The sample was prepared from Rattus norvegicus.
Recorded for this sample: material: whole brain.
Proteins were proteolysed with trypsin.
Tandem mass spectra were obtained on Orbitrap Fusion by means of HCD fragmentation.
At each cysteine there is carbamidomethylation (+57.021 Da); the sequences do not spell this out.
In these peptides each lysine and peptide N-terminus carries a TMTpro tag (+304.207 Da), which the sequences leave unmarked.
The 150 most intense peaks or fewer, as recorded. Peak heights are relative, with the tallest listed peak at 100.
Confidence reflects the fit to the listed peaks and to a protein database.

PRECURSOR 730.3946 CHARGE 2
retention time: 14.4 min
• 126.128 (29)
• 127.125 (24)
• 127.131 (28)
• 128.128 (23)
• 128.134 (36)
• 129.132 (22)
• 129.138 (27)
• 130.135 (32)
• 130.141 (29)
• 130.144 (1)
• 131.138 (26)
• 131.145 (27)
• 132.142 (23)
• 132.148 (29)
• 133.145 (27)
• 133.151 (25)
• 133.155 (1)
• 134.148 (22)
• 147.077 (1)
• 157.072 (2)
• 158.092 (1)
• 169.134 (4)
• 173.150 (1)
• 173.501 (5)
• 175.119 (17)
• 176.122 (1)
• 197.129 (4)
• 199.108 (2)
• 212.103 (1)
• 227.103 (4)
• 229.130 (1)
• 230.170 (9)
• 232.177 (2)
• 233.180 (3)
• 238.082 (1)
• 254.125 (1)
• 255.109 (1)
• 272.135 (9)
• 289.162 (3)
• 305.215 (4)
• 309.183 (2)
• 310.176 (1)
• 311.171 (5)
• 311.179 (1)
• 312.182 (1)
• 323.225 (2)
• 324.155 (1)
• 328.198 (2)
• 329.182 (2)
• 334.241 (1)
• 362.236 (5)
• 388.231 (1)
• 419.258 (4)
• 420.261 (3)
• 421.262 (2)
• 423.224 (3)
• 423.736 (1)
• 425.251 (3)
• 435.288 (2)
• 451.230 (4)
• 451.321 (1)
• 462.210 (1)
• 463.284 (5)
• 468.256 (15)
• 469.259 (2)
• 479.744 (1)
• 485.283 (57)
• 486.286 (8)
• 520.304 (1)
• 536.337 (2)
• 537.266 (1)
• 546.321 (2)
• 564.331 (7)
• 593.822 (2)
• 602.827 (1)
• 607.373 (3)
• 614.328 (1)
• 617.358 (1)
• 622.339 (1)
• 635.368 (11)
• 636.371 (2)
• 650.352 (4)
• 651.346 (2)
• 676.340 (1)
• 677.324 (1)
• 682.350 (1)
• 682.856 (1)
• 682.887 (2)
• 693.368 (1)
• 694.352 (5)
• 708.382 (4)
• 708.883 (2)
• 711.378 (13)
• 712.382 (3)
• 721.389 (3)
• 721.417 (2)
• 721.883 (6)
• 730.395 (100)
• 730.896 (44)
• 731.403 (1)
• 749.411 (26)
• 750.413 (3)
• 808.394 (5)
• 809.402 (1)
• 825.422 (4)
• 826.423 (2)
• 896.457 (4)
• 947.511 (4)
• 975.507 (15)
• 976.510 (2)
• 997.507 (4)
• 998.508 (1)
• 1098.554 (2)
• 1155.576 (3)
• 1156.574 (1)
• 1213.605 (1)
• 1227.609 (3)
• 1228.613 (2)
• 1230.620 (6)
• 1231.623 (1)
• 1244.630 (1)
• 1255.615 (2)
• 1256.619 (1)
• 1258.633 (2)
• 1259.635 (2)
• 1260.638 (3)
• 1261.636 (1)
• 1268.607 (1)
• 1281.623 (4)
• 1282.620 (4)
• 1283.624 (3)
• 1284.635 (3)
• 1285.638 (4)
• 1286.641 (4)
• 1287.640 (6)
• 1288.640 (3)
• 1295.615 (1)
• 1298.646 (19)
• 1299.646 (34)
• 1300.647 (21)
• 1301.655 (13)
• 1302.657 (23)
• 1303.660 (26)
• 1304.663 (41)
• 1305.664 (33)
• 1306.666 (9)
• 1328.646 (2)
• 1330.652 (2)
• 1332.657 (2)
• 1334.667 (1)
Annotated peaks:
y1 175.12
y2 289.16
y3 388.23
y4 485.28
y5 614.33
y6 711.38
y7 825.42
y8 896.46
y9 997.51
y10 1098.55
b1 362.24
b2 463.28
b3 564.33
b4 635.37
b5 749.41
b7 975.51
y1-NH3 158.09
y2-NH3 272.14
y4-NH3 468.26
y6-H2O 693.37
y6-NH3 694.35
y7-NH3 808.39
b3-H2O 546.32
b4-H2O 617.36
a1 334.24
a2 435.29
a3 536.34
a4 607.37
a5 721.42
a7 947.51
precursor-H2O++ 721.39
precursor-NH3++ 721.88
precursor++ 730.40
internal PV-CO 169.13
internal PV 197.13
internal PE-CO 199.11
internal NP 212.10
internal PE 227.10
internal PVN 311.17
internal PEP 324.16
internal PEPV 423.22
internal PEPVN 537.27
tag ion 305.22
reporter ion 126.13
reporter ion 127.13
reporter ion 127.13
reporter ion 128.13
reporter ion 128.13
reporter ion 129.13
reporter ion 129.14
reporter ion 130.14
reporter ion 130.14
reporter ion 130.14
reporter ion 131.14
reporter ion 131.15
reporter ion 132.14
reporter ion 132.15
reporter ion 133.15
reporter ion 133.15
reporter ion 133.16
reporter ion 134.15
y1 isotope 176.12
y4-NH3 isotope 469.26
y4 isotope 486.29
b4 isotope 636.37
y6 isotope 712.38
precursor++ isotope 730.90
precursor++ 2nd isotope 731.40
b5 isotope 750.41
y7-NH3 isotope 809.40
y7 isotope 826.42
b7 isotope 976.51
y9 isotope 998.51
ID: GTTANPEPVNR [99%]
Calculated mass: 1458.7751 Da
Explained intensity: 70%
Bonds covered: 10 of 10
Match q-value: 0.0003
Observed mass: 1458.775 Da
Stretches of unproven order: none